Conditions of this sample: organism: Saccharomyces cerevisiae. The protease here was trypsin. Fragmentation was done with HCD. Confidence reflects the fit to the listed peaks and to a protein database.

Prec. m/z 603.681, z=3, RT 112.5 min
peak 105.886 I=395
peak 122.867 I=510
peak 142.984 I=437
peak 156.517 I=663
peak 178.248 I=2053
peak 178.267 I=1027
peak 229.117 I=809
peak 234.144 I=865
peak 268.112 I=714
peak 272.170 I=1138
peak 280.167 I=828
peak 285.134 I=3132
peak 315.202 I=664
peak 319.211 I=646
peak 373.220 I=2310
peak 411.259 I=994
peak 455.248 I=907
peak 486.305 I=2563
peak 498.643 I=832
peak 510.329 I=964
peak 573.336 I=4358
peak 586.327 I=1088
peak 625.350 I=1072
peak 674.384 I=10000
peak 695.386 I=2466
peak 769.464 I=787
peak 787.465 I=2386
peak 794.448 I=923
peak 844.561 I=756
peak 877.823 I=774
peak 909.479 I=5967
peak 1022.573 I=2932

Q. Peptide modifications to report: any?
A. None to report.

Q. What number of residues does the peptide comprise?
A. 16 residues.

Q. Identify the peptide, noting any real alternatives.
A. {"FHPSLLVDLLTSLTPR": "99%"}

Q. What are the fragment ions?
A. 229.117 is internal DL | 272.170 is y2 | 285.134 is b2 | 373.220 is y3 | 411.259 is internal PSLL | 455.248 is b8²⁺ | 486.305 is y4 | 510.329 is internal PSLLV | 573.336 is y5 | 674.384 is y6 | 695.386 is b6 | 769.464 is y7-H2O | 787.465 is y7 | 794.448 is b7 | 909.479 is b8 | 1022.573 is b9

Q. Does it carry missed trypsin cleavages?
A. Count: 0.